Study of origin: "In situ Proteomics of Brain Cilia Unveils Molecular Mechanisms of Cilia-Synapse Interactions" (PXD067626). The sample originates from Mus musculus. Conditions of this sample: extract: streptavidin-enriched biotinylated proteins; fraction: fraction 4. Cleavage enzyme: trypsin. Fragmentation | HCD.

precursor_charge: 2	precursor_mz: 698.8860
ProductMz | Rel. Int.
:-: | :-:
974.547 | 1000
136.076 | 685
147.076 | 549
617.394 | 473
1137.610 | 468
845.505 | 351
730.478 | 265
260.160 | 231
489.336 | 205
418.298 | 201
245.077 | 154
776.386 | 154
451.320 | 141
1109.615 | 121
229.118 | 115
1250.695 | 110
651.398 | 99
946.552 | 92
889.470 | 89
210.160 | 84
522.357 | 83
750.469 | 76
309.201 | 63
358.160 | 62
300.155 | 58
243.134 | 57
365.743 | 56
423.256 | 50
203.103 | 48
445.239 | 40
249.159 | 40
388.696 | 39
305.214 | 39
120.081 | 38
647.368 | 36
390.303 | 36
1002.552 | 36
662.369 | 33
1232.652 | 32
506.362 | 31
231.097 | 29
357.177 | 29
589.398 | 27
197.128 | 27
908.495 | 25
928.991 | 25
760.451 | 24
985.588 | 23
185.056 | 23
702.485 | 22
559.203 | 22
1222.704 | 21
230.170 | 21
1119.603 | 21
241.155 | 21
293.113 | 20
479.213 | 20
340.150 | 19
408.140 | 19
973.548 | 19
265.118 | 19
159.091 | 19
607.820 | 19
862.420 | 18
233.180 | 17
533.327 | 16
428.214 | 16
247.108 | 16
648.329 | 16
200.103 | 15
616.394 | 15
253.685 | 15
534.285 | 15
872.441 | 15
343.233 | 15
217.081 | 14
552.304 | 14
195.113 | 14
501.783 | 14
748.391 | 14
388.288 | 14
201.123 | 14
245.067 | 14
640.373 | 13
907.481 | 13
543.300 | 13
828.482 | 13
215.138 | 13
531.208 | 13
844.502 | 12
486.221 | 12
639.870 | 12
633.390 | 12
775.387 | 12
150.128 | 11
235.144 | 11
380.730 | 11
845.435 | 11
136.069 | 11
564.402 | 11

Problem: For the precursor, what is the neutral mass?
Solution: Using (m/z − 1.00728) × 2, the mass is 1395.757 Da.

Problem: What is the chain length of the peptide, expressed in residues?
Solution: It has 9 residues.

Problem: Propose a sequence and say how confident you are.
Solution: [TMTpro]-LAQLDEYLQ
Confidence: very high

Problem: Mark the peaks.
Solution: {"974.55": "b6", "136.08": "imm Y", "147.08": "y1", "617.39": "b3", "1137.61": "b7", "845.51": "b5", "730.48": "b4", "260.16": "y2", "489.34": "b2", "418.30": "b1", "245.08": "internal DE", "1109.62": "a7", "229.12": "internal LD", "1250.70": "b8", "946.55": "a6", "358.16": "internal LDE", "243.13": "y2-NH3", "305.21": "tag ion", "390.30": "a1", "357.18": "internal QLD", "589.40": "a3", "702.49": "a4", "1222.70": "a8", "1119.60": "b7-H2O", "293.11": "internal EY", "340.15": "internal LDE-H2O", "408.14": "internal DEY", "265.12": "internal EY-CO", "428.21": "internal AQLD", "200.10": "internal AQ", "217.08": "internal DE-CO", "201.12": "internal LD-CO", "828.48": "b5-NH3", "486.22": "internal QLDE"}

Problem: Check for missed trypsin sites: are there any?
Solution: No missed sites.

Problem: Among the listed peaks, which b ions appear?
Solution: b1, b2, b3, b4, b5, b6, b7 and b8.

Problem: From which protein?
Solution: Cytoplasmic dynein 2 heavy chain 1 (Dync2h1, Q45VK7), residues 1332 to 1340.

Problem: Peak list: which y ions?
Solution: y1 and y2.